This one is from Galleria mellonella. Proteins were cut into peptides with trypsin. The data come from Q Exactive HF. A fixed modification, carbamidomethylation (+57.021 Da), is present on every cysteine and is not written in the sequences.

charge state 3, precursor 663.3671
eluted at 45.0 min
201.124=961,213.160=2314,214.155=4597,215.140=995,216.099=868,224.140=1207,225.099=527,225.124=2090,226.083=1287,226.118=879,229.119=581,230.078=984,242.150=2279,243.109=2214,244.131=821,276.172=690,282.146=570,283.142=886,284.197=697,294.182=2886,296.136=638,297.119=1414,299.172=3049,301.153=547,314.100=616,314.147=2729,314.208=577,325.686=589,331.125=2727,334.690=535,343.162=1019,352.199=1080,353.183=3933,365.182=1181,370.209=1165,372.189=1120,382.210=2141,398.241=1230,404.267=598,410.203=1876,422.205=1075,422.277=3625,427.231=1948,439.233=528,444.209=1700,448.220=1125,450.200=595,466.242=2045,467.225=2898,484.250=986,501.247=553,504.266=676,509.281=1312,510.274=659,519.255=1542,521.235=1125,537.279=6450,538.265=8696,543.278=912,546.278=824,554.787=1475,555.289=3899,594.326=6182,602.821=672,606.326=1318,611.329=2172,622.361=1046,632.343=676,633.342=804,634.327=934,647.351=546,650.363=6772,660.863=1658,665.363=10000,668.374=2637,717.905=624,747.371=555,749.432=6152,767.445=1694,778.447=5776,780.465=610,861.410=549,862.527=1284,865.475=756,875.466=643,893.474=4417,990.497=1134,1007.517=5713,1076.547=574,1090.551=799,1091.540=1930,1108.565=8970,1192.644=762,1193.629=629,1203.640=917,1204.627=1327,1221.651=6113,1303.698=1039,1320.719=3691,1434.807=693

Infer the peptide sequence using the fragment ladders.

The precursor ion (m/z 663.3671, charge 3+) has a neutral mass of 1987.079 Da.

y series (read from the C-terminus; start 19.018, water plus a proton):
y2 294.182: +275.164 = tentatively F + K, order unknown
y3 422.277: +128.095 = K
y5 594.326: +172.049 = tentatively D + G, order unknown
y6 665.363: +71.037 = A
y7 778.447: +113.084 = L/I
y8 893.474: +115.027 = D
y9 1007.517: +114.043 = N
y10 1108.565: +101.048 = T
y11 1221.651: +113.086 = L/I
y12 1320.719: +99.068 = V
The last y ion falls 667.37 short of MH+, which corresponds to a gap, not read here

Stepping through the b ions from the N-terminus, beginning from a proton (1.007):
b2 242.150: +241.143 = tentatively L/I + Q, order unknown
b3 370.209: +128.059 = Q
b4 484.250: +114.041 = N
b5 555.289: +71.039 = A
b6 668.374: +113.085 = L/I
b7 767.445: +99.071 = V

These steps get as far as [gap 241.143]QNALVLTNDLA[gap 172.049]K[gap 275.164], leaving the gaps open. L stands for leucine or isoleucine, which have the same mass.

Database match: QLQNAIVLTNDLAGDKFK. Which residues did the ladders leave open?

Gap 241.143 -> QL (241.143)
Gap 172.049 -> GD (172.048)
Gap 275.164 -> FK (275.163)
Calculated mass 1987.074 Da; observed 1987.079 Da.

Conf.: 99%
Explained peaks:
| m/z | ion |
|---|---|
| 201.124 | internal DL-28 |
| 213.160 | internal IV |
| 214.155 | a_2 |
| 215.140 | internal LT |
| 216.099 | internal TN |
| 224.140 | b_2-18 |
| 225.124 | b_2-17 |
| 229.119 | internal DL |
| 230.078 | internal ND |
| 242.150 | b_2 |
| 243.109 | internal QN |
| 244.131 | internal DK |
| 276.172 | y_2-18 |
| 284.197 | internal AIV |
| 294.182 | y_2 |
| 299.172 | internal NAI |
| 301.153 | internal GDK |
| 314.147 | internal QNA |
| 314.208 | internal VLT |
| 331.125 | internal TND |
| 343.162 | internal NDL |
| 352.199 | b_3-18 |
| 353.183 | b_3-17 |
| 370.209 | b_3 |
| 372.189 | internal AGDK |
| 398.241 | internal NAIV |
| 404.267 | y_3-18 |
| 422.277 | y_3 |
| 427.231 | internal LQNA |
| 444.209 | internal LTND |
| 448.220 | internal GDKF |
| 466.242 | b_4-18 |
| 467.225 | b_4-17 |
| 484.250 | b_4 |
| 504.266 | y_9^2 |
| 537.279 | b_5-18 |
| 538.265 | b_5-17 |
| 546.278 | y_10-17^2 |
| 554.787 | y_10^2 |
| 555.289 | b_5 |
| 594.326 | y_5 |
| 602.821 | y_11-17^2 |
| 611.329 | y_11^2 |
| 647.351 | y_6-18 |
| 650.363 | b_6-18 |
| 660.863 | y_12^2 |
| 665.363 | y_6 |
| 668.374 | b_6 |
| 749.432 | b_7-18 |
| 767.445 | b_7 |
| 778.447 | y_7 |
| 875.466 | y_8-18 |
| 893.474 | y_8 |
| 990.497 | y_9-17 |
| 1007.517 | y_9 |
| 1090.551 | y_10-18 |
| 1091.540 | y_10-17 |
| 1108.565 | y_10 |
| 1192.644 | b_11-18 |
| 1193.629 | b_11-17 |
| 1203.640 | y_11-18 |
| 1204.627 | y_11-17 |
| 1221.651 | y_11 |
| 1303.698 | y_12-17 |
| 1320.719 | y_12 |